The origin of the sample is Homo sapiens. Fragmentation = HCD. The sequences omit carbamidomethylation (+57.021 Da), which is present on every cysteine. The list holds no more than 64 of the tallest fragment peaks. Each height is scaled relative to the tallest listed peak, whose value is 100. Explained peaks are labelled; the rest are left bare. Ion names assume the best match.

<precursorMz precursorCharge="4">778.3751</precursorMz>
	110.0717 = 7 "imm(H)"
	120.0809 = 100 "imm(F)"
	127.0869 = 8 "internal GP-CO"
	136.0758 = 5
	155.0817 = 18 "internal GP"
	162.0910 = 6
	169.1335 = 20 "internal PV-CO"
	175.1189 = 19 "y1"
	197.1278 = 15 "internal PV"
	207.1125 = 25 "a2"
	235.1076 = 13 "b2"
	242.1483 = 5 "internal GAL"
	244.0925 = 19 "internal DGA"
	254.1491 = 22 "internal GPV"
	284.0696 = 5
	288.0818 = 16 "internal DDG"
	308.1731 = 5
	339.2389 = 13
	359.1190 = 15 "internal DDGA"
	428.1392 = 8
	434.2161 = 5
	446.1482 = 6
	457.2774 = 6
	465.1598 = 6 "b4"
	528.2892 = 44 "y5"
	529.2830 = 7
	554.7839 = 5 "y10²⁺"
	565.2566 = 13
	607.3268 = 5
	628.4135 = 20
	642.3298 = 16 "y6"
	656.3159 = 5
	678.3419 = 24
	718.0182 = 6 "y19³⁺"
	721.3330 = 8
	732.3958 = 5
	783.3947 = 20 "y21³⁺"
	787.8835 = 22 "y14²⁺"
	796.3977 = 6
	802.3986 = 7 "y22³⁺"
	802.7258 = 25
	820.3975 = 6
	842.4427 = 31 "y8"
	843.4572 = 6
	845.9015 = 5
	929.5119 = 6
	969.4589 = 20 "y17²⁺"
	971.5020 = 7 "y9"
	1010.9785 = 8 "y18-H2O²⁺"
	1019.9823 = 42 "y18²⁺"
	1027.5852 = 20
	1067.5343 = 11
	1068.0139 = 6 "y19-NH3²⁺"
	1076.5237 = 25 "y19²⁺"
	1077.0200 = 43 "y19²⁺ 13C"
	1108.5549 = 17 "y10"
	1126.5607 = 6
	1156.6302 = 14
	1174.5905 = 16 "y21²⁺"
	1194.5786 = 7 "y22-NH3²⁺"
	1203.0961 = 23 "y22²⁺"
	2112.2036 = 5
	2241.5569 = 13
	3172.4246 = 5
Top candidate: FSDDGALGPVLTTFDHTLDHESLNPGAQR
How sure: secure, 99%
Also possible: none close
Mods: none; Calculated mass: 3109.4741 Da; Precursor error: -0.9 ppm; Bond coverage: 14 of 28; Organism: Homo sapiens; Precursor neutral mass: 3109.471 Da; Order taken from the database: F1-S2, G5-L7, P9-V10, T13-D15, H16-D19, S22-L23, P25-Q28